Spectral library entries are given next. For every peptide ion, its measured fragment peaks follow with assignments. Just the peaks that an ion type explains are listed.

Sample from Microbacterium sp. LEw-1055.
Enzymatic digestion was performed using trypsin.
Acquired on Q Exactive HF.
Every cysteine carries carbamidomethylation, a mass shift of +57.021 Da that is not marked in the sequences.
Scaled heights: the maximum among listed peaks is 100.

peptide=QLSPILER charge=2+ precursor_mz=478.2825
70.066 | 36% (imm(P)); 84.045 | 16% (imm(E-H2O)); 86.097 | 100% (imm(L/I)); 102.056 | 7% (imm(E)); 158.093 | 4% (y(1)-NH3)
175.119 | 46% (y(1)); 185.092 | 5% (internal-SP); 214.154 | 25% (a(2)); 224.139 | 18% (b(2)-H2O); 225.125 | 6% (b(2)-NH3)
304.161 | 7% (y(2)); 311.170 | 9% (b(3)-H2O); 417.247 | 27% (y(3)); 530.328 | 7% (y(4)); 627.382 | 19% (y(5))
714.411 | 22% (y(6))
Chance of being right: 99%

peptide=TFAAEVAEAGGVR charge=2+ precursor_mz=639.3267
120.081 | 27% (imm(F)); 143.083 | 9% (internal-AA); 175.119 | 39% (y(1)); 201.086 | 7% (internal-AE); 221.128 | 100% (a(2))
249.123 | 41% (b(2)); 320.161 | 11% (b(3)); 659.349 | 29% (y(7)); 758.419 | 12% (y(8)); 887.464 | 10% (y(9))
958.501 | 13% (y(10)); 1029.529 | 27% (y(11))
Chance of being right: 99%

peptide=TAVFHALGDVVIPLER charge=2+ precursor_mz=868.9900
173.092 | 86% (b(2)); 175.119 | 87% (y(1)); 209.103 | 35% (internal-HA); 272.160 | 40% (b(3)); 285.134 | 33% (internal-FH)
514.301 | 38% (y(4)); 556.291 | 26% (b(5)); 627.319 | 36% (b(6)); 825.520 | 21% (y(7)); 912.468 | 22% (b(9))
997.581 | 54% (y(9)); 1110.645 | 92% (y(10)); 1181.681 | 100% (y(11))
Chance of being right: 99%